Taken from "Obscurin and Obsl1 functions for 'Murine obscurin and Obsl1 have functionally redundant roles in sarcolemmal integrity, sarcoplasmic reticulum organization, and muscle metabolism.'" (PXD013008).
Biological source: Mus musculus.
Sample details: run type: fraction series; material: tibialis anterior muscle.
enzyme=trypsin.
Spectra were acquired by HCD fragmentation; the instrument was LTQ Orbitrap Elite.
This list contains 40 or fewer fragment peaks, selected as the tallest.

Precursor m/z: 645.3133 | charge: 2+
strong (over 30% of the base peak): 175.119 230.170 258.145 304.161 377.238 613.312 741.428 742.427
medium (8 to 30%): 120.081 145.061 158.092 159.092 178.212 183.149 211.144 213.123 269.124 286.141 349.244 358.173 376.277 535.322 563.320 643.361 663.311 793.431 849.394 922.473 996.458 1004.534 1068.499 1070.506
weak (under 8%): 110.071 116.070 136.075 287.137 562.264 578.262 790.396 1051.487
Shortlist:
#1 (tmt)-FWM(ox)FEER (98%)
Calculated mass: 1288.6113 Da
Precursor error: +0.6 ppm
Share of listed intensity explained: 47%
Bond coverage: 4 of 6
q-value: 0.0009
From protein: NADH dehydrogenase [ubiquinone] iron-sulfur protein 2, mitochondrial (Ndufs2, Q91WD5)
Location: 201-207
Measured neutral mass: 1288.612 Da
Specificity: one end was not made by the enzyme
Labelled peaks: 175.119 [y1], 304.161 [y2], 377.238 [b1], 563.320 [b2], 158.092 [y1-NH3], 287.137 [y2-NH3], 562.264 [y4-H2O], 663.311 [y5-CH4SO], 849.394 [y6-CH4SO], 922.473 [b5-CH4SO], 349.244 [a1], 535.322 [a2], 613.312 [p-CH4SO++], 120.081 [Imm-F], 159.092 [Imm-W], 230.170 [tag ion]